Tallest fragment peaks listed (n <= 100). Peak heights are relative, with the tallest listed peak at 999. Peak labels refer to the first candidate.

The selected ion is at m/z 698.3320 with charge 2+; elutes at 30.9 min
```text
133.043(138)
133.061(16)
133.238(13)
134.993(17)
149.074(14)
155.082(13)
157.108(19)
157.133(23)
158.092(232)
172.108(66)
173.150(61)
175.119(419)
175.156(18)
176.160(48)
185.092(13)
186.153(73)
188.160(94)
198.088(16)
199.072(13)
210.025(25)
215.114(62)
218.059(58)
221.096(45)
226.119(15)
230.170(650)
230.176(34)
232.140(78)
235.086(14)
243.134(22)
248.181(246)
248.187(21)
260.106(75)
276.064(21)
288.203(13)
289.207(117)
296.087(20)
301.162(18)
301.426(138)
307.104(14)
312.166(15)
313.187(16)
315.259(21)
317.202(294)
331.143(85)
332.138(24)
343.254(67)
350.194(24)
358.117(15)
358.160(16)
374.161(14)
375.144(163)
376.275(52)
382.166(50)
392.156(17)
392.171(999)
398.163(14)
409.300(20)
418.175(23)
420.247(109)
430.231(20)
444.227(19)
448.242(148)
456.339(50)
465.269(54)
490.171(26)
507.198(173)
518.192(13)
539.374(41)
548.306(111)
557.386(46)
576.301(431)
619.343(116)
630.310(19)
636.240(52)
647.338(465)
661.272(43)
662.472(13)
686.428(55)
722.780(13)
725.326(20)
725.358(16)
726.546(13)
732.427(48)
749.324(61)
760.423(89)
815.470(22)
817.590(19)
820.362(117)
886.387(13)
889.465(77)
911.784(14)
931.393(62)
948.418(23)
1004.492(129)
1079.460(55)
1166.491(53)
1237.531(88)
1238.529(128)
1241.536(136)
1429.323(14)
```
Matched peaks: 175.119 (y1) | 232.140 (y2) | 392.171 (y3) | 507.198 (y4) | 636.240 (y5) | 749.324 (y6) | 820.362 (y7) | 948.418 (y8) | 1079.460 (y9) | 317.202 (b1) | 448.242 (b2) | 576.301 (b3) | 647.338 (b4) | 760.423 (b5) | 889.465 (b6) | 1004.492 (b7) | 157.108 (y1-H2O) | 158.092 (y1-NH3) | 215.114 (y2-NH3) | 374.161 (y3-H2O) | 375.144 (y3-NH3) | 490.171 (y4-NH3) | 931.393 (y8-NH3) | 430.231 (b2-H2O) | 630.310 (b4-NH3) | 289.207 (a1) | 420.247 (a2) | 548.306 (a3) | 619.343 (a4) | 732.427 (a5) | 218.059 (C[Carbamidomethyl]G internal) | 243.134 (IE internal) | 260.106 (MQ internal) | 276.064 (DC[Carbamidomethyl] internal) | 313.187 (QAI internal) | 331.143 (MQA internal) | 358.160 (IED internal) | 444.227 (MQAI internal) | 518.192 (IEDC[Carbamidomethyl] internal) | 133.043 (immonium C(cam)) | 230.170 (intact tag)
Best hit: [TMT6plex]-SMQAIEDC[Carbamidomethyl]GR (prob. 99%)
Chemical formula: C52[13C]4H95N16[15N]O20S2
Calculated monoisotopic mass: 1394.6485 Da
Share of listed intensity explained: 72%
Cleavages seen: 9 of 9
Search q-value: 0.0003
Protein: Long-chain-fatty-acid--CoA ligase 6 (Acsl6, Q91WC3)
Protein positions: 247-256
Protein's organism: Mus musculus
Order not shown by the fragments: none

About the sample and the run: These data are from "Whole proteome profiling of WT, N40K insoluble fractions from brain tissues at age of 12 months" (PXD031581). Sample organism: Mus musculus. Sample conditions: run type: fraction series; material: hippocampus; time: 12 months of age; extract: RIPA-insoluble fraction (8 M urea, 2% SDS); tmt mix: wild type and N40K transgenic; fraction: 29. Digestion protease: trypsin. Tandem mass spectra were obtained on Q Exactive HF by means of HCD fragmentation.